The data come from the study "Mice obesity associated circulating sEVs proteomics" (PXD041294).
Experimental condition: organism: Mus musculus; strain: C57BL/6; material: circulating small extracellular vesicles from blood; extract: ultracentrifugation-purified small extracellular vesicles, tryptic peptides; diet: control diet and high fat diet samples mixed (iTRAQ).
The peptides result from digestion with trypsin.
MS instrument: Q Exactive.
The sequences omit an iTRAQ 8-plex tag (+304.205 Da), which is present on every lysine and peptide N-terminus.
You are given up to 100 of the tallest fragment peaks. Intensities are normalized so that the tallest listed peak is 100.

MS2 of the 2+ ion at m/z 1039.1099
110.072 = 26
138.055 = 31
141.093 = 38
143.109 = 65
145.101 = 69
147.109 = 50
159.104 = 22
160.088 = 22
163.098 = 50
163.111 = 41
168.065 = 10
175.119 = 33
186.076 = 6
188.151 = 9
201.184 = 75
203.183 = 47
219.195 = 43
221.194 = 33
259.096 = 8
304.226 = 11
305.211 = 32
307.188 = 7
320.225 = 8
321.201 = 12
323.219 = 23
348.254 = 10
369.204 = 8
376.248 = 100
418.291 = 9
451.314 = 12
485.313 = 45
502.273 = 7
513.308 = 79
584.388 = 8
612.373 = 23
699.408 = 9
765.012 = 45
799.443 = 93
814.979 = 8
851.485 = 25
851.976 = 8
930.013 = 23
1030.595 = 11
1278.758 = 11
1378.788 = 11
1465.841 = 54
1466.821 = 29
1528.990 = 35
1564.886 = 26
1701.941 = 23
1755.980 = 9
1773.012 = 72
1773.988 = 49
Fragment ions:
- y1, 175.119
- y4, 502.273
- y7, 799.443
- y9, 1378.788
- y10, 1465.841
- y11, 1564.886
- y12, 1701.941
- y12(2+), 851.485
- b1, 376.248
- b2, 513.308
- b3, 612.373
- b4, 699.408
- b6, 1278.758
- b10-18(2+), 814.979
- a1, 348.254
- a2, 485.313
- a3, 584.388
- precursor-17(2+), 1030.595
- imm(H), 110.072
- tag ion, 305.211
Best hit: AHVSFKPTVAQQR (confidence 0.99)
PTMs: only the fixed ones
Chemical formula: C79[13C]14H153N27[15N]2O24
Error: -0.1 ppm
Matched intensity: 39%
Bond coverage: 7 of 12
Stretches of unproven order: F5-K6, P7-V9, A10-Q12